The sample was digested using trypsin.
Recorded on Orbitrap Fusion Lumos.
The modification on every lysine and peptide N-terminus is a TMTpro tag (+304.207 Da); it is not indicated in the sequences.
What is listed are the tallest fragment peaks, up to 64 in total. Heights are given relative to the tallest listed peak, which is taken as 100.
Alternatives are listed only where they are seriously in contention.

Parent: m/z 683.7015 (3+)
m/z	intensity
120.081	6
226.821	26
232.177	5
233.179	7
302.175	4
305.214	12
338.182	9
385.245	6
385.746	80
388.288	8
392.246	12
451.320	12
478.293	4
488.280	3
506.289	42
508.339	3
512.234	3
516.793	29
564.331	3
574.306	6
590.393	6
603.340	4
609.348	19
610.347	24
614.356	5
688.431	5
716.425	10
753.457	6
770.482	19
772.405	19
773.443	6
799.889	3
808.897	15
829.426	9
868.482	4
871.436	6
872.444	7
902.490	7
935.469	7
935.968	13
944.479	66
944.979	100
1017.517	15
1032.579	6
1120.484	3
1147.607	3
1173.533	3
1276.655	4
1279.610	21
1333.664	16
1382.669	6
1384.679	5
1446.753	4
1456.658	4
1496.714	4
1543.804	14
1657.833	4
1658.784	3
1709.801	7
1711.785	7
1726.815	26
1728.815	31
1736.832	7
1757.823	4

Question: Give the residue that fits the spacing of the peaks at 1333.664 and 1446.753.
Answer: Measured gap 113.089 versus residue mass 113.084: a match to leucine or isoleucine (L/I).

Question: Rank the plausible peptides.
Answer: {"SNPLGEDFDYRK": 0.99}

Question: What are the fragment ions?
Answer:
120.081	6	immonium F
226.821	26	?
232.177	5	?
233.179	7	?
302.175	4	?
305.214	12	cleaved tag
338.182	9	?
385.245	6	?
385.746	80	y3++
388.288	8	?
392.246	12	b1
451.320	12	y1
478.293	4	a2
488.280	3	b2-H2O
506.289	42	b2
508.339	3	?
512.234	3	internal PLGED
516.793	29	y5++
564.331	3	?
574.306	6	y6++
590.393	6	y2-NH3
603.340	4	b3
609.348	19	?
610.347	24	?
614.356	5	?
688.431	5	a4
716.425	10	b4
753.457	6	y3-NH3
770.482	19	y3
772.405	19	y10++
773.443	6	b5
799.889	3	b11++
808.897	15	?
829.426	9	y11++
868.482	4	y4-NH3
871.436	6	?
872.444	7	?
902.490	7	b6
935.469	7	?
935.968	13	?
944.479	66	?
944.979	100	?
1017.517	15	b7
1032.579	6	y5
1120.484	3	?
1147.607	3	y6
1173.533	3	?
1276.655	4	y7
1279.610	21	b9
1333.664	16	y8
1382.669	6	?
1384.679	5	?
1446.753	4	y9
1456.658	4	?
1496.714	4	?
1543.804	14	y10
1657.833	4	?
1658.784	3	?
1709.801	7	?
1711.785	7	?
1726.815	26	?
1728.815	31	?
1736.832	7	?
1757.823	4	?

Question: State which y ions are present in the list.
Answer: y1, y3, y5, y6, y7, y8, y9, y10 and y11.

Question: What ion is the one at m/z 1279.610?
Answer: The annotation at m/z 1279.610 is b9, which stands for the first 9 residues (SNPLGEDFD), charge 1+.

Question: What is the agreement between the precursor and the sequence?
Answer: Calculation gives m/z 683.7014, hence an error of +0.1 ppm.

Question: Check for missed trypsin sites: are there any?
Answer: Uncut after R11; total 1.